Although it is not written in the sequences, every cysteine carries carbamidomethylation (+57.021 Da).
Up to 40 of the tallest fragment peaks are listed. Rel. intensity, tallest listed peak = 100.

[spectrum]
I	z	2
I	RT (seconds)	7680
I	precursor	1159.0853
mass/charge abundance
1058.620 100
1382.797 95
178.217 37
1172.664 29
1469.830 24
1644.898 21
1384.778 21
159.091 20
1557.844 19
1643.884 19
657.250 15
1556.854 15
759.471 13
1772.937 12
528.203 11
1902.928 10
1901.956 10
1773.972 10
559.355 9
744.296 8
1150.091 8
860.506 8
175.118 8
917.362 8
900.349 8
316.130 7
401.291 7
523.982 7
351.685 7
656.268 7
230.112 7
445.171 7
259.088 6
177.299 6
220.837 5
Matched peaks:
- y1, 175.118
- y3, 401.291
- y5, 559.355
- y7, 759.471
- y8, 860.506
- y10, 1058.620
- y11, 1172.664
- y13, 1382.797
- y14, 1469.830
- y15, 1556.854
- y16, 1643.884
- y17, 1772.937
- y18, 1901.956
- b2, 230.112
- b4-NH3, 528.203
- b5-H2O, 656.268
- b5-NH3, 657.250
- b8-H2O, 917.362
- prec-H2O^2, 1150.091
- int. WE, 316.130
- int. WEE, 445.171
- immonium W, 159.091
- y15 M+1, 1557.844
- y16 M+1, 1644.898
ID: QTWEESSSPLNPTTSLSAIIR (prob. 99%)
PTMs: none | Chemical formula: C100H161N27O36 | Theoretical neutral mass: 2316.1598 Da | Backbone bonds with an ion: 14 of 20 | Protein's organism: Homo sapiens | Measured neutral mass: 2316.156 Da | Residues whose order the peaks leave open: Q1-T2, P9-L10, P12-T13, S15-L16, S17-A18

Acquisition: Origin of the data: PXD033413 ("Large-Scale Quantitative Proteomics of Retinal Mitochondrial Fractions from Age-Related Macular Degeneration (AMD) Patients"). The sample was sourced from Homo sapiens. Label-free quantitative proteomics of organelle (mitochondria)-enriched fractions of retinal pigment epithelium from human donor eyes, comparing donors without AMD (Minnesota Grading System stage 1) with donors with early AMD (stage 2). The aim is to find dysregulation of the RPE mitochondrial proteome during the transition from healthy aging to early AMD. Experimental condition: material: retinal pigment epithelium, organelle-enriched fraction; clinical group: no AMD (Minnesota Grading System stage 1). Digest: trypsin. Which instrument? Orbitrap Fusion Lumos.